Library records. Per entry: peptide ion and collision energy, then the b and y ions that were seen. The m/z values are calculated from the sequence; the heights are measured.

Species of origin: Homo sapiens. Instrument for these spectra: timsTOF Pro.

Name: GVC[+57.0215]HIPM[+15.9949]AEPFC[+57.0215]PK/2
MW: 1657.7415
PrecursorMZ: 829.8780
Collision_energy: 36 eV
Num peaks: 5
244.166 100 y2
454.187 88 b4
567.271 85 b5
1092.485 32 y9
1415.590 30 b12

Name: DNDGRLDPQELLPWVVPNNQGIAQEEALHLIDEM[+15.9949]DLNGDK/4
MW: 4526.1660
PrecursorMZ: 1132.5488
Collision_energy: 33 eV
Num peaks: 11
570.749 84 b10++
627.292 45 b11++
683.833 84 b12++
732.360 47 b13++
786.338 44 b7
825.400 100 b14++
874.934 43 b15++
924.468 49 b16++
1340.630 38 y24++
1366.660 27 b12
1581.264 39 y28++

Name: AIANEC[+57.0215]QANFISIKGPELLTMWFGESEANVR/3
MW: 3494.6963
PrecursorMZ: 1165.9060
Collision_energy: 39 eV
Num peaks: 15
588.310 42 y5
659.282 22 b6
675.342 71 y6
861.406 82 y8
922.454 57 b17++
972.420 49 b9
978.996 60 b18++
1008.474 97 y9
1032.515 51 y18++
1086.062 94 b20++
1132.573 100 y20++
1194.554 40 y10
1319.605 11 b12
1319.670 53 y23++
1325.594 62 y11

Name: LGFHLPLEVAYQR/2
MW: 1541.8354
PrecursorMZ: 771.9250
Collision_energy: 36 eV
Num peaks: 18
303.178 16 y2
318.181 15 b3
455.240 27 b4
466.241 17 y3
537.278 6 y4
568.324 67 b5
636.346 27 y5
665.377 11 b6
765.389 4 y6
778.461 10 b7
878.473 10 y7
907.504 9 b8
975.526 100 y8
1077.609 9 b10
1088.610 27 y9
1225.669 11 y10
1240.672 11 b11
1368.731 5 b12

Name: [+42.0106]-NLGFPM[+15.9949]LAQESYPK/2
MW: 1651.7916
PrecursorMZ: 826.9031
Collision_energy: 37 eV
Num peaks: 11
407.229 62 y3
494.261 100 y4
623.304 25 y5
718.323 7 b6
822.399 78 y7
831.407 25 b7
935.483 15 y8
1030.503 40 b9
1159.545 24 b10
1246.577 25 b11
1506.693 31 b13

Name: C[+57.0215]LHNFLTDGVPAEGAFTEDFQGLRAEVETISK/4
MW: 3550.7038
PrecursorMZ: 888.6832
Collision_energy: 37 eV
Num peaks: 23
393.192 55 b6++
501.229 6 b8++
516.788 63 y9++
525.224 67 b4
529.740 7 b9++
579.274 91 b10++
663.319 56 b12++
672.292 43 b5
785.376 41 b6
791.870 100 b15++
886.424 43 b7
911.963 36 y16++
985.497 6 y17++
1001.451 52 b8
1021.015 48 y18++
1032.568 99 y9
1049.526 86 y19++
1058.472 49 b9
1114.047 50 y20++
1157.541 73 b10
1198.092 22 y22++
1202.674 38 y11
1204.037 48 b22++

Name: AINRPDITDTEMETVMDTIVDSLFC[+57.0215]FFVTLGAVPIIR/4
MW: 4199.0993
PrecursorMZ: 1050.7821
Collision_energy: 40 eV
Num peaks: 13
498.340 53 y4
597.408 61 y5
613.804 100 b11++
668.445 26 y6
725.467 41 y7
743.846 46 b13++
838.551 29 y8
939.599 31 y9
996.511 25 b9
1017.461 65 b18++
1074.003 40 b19++
1084.103 57 y19++
1123.538 49 b20++

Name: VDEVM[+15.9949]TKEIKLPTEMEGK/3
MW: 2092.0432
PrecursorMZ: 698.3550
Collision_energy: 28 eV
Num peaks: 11
396.184 72 y7++
595.310 100 b10++
651.852 54 b11++
694.308 22 y6
700.379 45 b12++
791.360 39 y7
904.444 60 y8
997.495 96 y17++
1061.518 56 b9
1189.613 49 b10
1302.697 44 b11